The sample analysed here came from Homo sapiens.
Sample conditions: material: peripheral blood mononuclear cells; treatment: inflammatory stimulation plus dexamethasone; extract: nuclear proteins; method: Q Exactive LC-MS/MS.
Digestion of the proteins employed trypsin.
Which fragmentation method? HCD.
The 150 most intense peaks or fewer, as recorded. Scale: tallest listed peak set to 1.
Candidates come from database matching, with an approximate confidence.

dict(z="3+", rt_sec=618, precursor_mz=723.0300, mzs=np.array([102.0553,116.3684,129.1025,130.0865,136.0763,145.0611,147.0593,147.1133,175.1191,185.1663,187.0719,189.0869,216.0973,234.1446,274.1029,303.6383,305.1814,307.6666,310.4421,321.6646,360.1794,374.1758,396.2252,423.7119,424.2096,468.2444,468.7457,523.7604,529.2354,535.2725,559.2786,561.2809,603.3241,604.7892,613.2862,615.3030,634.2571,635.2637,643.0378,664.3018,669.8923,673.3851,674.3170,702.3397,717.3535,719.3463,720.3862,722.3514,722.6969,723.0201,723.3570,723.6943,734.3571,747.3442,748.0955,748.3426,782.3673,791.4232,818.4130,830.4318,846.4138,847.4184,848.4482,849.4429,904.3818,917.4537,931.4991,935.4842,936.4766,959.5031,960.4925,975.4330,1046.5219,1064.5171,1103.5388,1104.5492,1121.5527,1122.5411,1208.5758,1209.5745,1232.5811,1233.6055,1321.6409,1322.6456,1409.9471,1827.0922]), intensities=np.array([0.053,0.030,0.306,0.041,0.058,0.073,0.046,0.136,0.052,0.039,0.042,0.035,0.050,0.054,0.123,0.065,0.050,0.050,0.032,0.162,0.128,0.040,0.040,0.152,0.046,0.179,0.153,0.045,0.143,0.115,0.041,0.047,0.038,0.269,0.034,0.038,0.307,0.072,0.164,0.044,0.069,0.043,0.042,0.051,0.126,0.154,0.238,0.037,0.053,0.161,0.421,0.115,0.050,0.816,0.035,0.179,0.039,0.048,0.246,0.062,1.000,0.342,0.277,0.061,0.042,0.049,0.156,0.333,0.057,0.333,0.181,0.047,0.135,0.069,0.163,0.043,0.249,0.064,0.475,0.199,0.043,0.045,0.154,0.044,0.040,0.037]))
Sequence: [Acetyl]-SKDTC[Carbamidomethyl]IVISGESGAGKTEASK (confidence 90%)
Modifications: acetylation on the N-terminus and carbamidomethylation on C5 | Elemental formula: C88H151N25O36S | Theoretical neutral mass: 2166.0474 Da | Precursor mass error: +9.6 ppm | Share of listed intensity explained: 74% | Bond coverage: 14 of 20 | Protein's organism: Homo sapiens
Fragment assignments: 102.0553 (a1) | 129.1025 (y1-H2O) | 130.0865 (y1-NH3) | 145.0611 (int SG) | 147.1133 (y1) | 187.0719 (int GE) | 216.0973 (int SGA) | 234.1446 (y2) | 274.1029 (int SGE) | 305.1814 (y3) | 374.1758 (b6²⁺) | 423.7119 (b7²⁺) | 424.2096 (b7²⁺+i) | 468.2444 (y10²⁺) | 468.7457 (y10²⁺+i) | 523.7604 (b9²⁺) | 535.2725 (y5) | 561.2809 (y12²⁺) | 604.7892 (y13²⁺) | 634.2571 (b5) | 635.2637 (b5+i) | 717.3535 (precursor-NH3³⁺) | 720.3862 (y7) | 723.0201 (precursor³⁺) | 747.3442 (b6) | 748.3426 (b6+i) | 791.4232 (y8) | 818.4130 (a7) | 830.4318 (y9-H2O) | 846.4138 (b7) | 847.4184 (b7+i) | 848.4482 (y9) | 917.4537 (y10-H2O) | 931.4991 (a8) | 935.4842 (y10) | 959.5031 (b8) | 1046.5219 (b9) | 1064.5171 (y11) | 1103.5388 (b10) | 1104.5492 (b10+i) | 1121.5527 (y12) | 1208.5758 (y13) | 1209.5745 (y13+i) | 1232.5811 (b11) | 1321.6409 (y14) | 1322.6456 (y14+i)